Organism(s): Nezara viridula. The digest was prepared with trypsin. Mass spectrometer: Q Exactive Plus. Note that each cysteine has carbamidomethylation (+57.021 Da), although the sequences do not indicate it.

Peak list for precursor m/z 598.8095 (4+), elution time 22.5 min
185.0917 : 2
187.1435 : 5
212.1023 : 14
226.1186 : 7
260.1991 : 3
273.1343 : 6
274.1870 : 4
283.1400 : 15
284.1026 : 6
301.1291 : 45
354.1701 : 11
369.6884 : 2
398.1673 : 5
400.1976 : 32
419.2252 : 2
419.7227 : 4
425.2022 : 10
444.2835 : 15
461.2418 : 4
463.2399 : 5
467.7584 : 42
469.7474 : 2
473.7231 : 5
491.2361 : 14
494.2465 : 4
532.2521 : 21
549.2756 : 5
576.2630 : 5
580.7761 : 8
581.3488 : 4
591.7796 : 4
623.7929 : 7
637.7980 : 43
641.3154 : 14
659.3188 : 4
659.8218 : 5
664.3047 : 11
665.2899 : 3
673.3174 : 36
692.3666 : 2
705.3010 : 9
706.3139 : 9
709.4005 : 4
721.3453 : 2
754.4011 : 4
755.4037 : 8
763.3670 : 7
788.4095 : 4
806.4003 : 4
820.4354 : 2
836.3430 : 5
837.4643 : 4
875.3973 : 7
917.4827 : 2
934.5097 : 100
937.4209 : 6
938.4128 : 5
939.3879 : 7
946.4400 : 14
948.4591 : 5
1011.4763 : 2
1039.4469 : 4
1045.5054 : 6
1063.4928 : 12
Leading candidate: YHVPSHQVDPNAIPQQHPSLK
Confidence in the match: 0.99
PTMs: none | Theoretical neutral mass: 2391.2084 Da | Mass error: +0.2 ppm | Intensity explained: 71% | Cleavages seen: 15 of 20 | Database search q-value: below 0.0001 | Protein: EF-hand domain-containing protein (NEZAVI_LOCUS2724, A0A9P0EBB8) | Neutral mass: 2391.209 Da | Order not fixed by the main ion series: Y1-H2, P4-H6, P18-S19, L20-K21
Peak annotations: y(2) = 260.1991, y(4) = 444.2835, y(5) = 581.3488, y(6) = 709.4005, y(7) = 837.4643, y(7)++ = 419.2252, y(8) = 934.5097, y(8)++ = 467.7584, b(2) = 301.1291, b(3) = 400.1976, b(6) = 721.3453, b(7)++ = 425.2022, b(8) = 948.4591, b(9) = 1063.4928, b(9)++ = 532.2521, b(10)++ = 580.7761, b(11)++ = 637.7980, b(12)++ = 673.3174, y(6)-NH3 = 692.3666, y(7)-NH3 = 820.4354, y(8)-NH3 = 917.4827, b(12)-H2O++ = 664.3047, a(2) = 273.1343, int. PS = 185.0917, int. PN = 212.1023, int. PQ = 226.1186, int. PNA = 283.1400, int. DPNA = 398.1673, int. PQQH = 491.2361, int. PSHQV = 549.2756
Another precursor seems to contribute: RHEAFLTTMEANDEK (3+, m/z 597.95): b(4) = 494.2465, y(5) = 576.2630, b(5) = 641.3154, y(6) = 705.3010, b(6) = 754.4011, y(7) = 836.3430